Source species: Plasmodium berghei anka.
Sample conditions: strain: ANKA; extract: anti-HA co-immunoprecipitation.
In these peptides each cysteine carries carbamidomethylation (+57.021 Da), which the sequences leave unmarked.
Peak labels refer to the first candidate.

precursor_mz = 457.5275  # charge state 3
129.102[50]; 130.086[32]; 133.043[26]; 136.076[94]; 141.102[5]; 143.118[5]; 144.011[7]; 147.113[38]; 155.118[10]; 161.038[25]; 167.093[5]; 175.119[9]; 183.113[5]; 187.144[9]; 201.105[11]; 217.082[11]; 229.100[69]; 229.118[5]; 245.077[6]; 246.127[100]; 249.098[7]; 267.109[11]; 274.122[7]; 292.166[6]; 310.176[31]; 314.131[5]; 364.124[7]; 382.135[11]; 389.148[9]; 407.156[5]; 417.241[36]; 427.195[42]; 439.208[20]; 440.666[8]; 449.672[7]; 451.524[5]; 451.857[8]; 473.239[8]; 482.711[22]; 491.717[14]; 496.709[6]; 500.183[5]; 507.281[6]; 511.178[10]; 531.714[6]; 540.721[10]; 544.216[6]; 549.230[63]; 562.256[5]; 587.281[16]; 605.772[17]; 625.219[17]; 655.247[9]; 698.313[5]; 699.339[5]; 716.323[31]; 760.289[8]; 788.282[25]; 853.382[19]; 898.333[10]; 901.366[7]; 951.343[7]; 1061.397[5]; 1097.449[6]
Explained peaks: y1 +K 147.11; y2 +Y 310.18; y3 +Y 473.24; y4 +N 587.28; y5 +E 716.32; y6 +H 853.38; y6^2 427.20; y7^2 +E 491.72; y8 +D 1097.45; y8^2 549.23; y9^2 +I 605.77; b2 +CI 274.12; b3 +D 389.15; b5 +EH 655.25; b7 +EN 898.33; b7^2 449.67; b8 +Y 1061.40; y1-H2O 129.10; y1-NH3 130.09; y2-H2O 292.17; y5-H2O 698.31; y7-H2O^2 482.71; y8-NH3^2 540.72; b4-H2O 500.18; b7-H2O^2 440.67; a1 133.04; a2 246.13; precursor-H2O^3 451.52; internal DE-CO 217.08; internal ID 229.12; internal DE 245.08; internal EH-H2O 249.10; internal EH 267.11; internal DEH-H2O 364.12; internal DEH 382.14; internal ENY 407.16; internal DEHE 511.18; internal HENY 544.22; immonium Y 136.08; precursor-H2O^3 13C 451.86
Candidate: CIDEHENYYK 0.99
Modifications: only the fixed ones
Chemical formula: C59H83N15O21S
Calculated mass: 1369.5609 Da
Error: -0.1 ppm
Explained intensity: 71%
Cleavages seen: 9 of 9
Residues whose order the peaks leave open: none